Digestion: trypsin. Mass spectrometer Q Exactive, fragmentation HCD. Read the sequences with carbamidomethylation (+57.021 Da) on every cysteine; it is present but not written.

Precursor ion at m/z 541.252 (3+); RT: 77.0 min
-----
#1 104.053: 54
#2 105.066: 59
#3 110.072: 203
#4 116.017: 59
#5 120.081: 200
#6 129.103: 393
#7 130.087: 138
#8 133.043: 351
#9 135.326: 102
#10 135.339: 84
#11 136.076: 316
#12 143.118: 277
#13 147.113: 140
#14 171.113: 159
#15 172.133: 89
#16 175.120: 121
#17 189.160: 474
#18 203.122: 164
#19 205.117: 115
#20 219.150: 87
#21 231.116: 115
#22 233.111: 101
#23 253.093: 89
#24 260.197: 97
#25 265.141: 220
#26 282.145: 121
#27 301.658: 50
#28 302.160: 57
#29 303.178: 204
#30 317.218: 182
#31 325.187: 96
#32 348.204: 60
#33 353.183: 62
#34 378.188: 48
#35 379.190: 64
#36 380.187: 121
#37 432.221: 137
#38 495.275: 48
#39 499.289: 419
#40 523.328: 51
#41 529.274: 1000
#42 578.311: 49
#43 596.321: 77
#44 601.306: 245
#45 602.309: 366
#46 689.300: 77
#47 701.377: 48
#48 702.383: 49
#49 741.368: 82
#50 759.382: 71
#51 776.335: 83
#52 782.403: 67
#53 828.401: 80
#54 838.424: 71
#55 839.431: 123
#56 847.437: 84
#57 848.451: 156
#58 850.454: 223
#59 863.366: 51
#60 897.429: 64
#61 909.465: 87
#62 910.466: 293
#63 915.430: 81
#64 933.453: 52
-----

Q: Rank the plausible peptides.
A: PLHFTYSSCPEGAR, 99%

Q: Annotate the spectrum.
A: 110.072 -> imm(H), 120.081 -> imm(F), 133.043 -> imm(C(cam)), 136.076 -> imm(Y), 175.120 -> y1, 265.141 -> y5^2, 303.178 -> y3, 348.204 -> b3, 432.221 -> y4, 495.275 -> b4, 529.274 -> y5, 578.311 -> b5-H2O, 596.321 -> b5, 689.300 -> y6, 741.368 -> b6-H2O, 759.382 -> b6, 776.335 -> y7, 828.401 -> b7-H2O, 863.366 -> y8, 915.430 -> b8-H2O, 933.453 -> b8

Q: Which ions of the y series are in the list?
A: y1, y3, y4, y5, y6, y7 and y8.